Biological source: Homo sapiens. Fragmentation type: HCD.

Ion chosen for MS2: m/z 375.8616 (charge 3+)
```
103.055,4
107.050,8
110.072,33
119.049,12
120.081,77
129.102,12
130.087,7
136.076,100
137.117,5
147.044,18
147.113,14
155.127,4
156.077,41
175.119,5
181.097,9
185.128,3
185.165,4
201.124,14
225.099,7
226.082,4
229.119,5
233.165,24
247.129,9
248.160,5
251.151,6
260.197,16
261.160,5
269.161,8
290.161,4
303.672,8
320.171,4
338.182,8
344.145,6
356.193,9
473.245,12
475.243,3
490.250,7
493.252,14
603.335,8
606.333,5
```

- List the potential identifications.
  YQDIIHSIH, very high, 99%

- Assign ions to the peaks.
  136.076	immonium Y
156.077	y1
110.072	immonium H
201.124	internal-SI
493.252	y4
473.245	y8-NH3++
356.193	y3
247.129	y4++
338.182	y3-H2O
269.161	y2
303.672	y5++
225.099	internal-HS
251.151	y2-H2O
229.119	internal-DI
606.333	y5
475.243	y4-H2O

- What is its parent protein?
  Tyrosine-protein kinase BAZ1B (BAZ1B, Q9UIG0), residues 1025 to 1033.

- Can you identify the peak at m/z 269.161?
  The peak at m/z 269.161 comes from y2, that is, the last 2 residues (IH), charge 1+.

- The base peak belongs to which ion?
  The peak at m/z 136.076 comes from immonium Y, that is, the immonium ion of tyrosine.

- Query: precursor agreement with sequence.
  The expected m/z is 375.8611, making the error +1.3 ppm.